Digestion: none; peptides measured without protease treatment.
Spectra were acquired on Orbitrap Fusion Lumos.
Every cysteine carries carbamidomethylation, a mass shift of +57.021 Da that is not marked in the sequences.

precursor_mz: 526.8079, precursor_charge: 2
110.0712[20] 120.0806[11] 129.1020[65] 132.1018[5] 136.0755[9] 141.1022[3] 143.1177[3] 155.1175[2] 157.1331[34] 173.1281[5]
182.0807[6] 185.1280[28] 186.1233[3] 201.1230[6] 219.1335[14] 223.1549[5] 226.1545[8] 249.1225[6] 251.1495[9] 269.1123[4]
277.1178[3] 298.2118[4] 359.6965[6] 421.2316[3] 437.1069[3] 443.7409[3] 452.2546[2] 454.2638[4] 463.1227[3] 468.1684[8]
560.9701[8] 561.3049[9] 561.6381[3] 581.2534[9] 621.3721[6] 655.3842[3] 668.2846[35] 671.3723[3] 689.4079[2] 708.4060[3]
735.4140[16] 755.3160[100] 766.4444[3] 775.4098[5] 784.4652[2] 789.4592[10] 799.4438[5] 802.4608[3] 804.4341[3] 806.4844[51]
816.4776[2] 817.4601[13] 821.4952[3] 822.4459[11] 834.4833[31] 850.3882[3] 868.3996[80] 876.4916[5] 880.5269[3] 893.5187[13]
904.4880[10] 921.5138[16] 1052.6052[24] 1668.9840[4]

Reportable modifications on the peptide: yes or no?
None.

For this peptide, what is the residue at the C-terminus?
That is leucine or isoleucine (L/I).

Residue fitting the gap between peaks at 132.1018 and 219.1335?
The peaks are 87.0317 apart, matching serine (S) with residue mass 87.0320.

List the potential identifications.
HLKLENVSL, very strong, 98%

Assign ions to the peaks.
Imm-H 110.0712; y(1) 132.1018; y(2)-H2O 201.1230; y(2) 219.1335; a(2) 223.1549; b(2) 251.1495; b(6)-NH3^2+ 359.6965; b(8)-H2O^2+ 452.2546; b(5) 621.3721; b(6) 735.4140; y(7) 802.4608; a(7) 806.4844; b(7)-H2O 816.4776; b(7)-NH3 817.4601; b(7) 834.4833; a(8) 893.5187; b(8)-NH3 904.4880; b(8) 921.5138; parent 1052.6052

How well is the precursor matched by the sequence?
The mass error is -1.3 ppm, as the calculated m/z is 526.8086.

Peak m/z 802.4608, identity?
Peak at m/z 802.4608, assigned y(7): the last 7 residues (KLENVSL), charge 1+.

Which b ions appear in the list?
b2, b5, b6, b7 and b8.

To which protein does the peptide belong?
Golgin subfamily A member 3 (GOLGA3, Q08378, Homo sapiens), residues 612 to 620.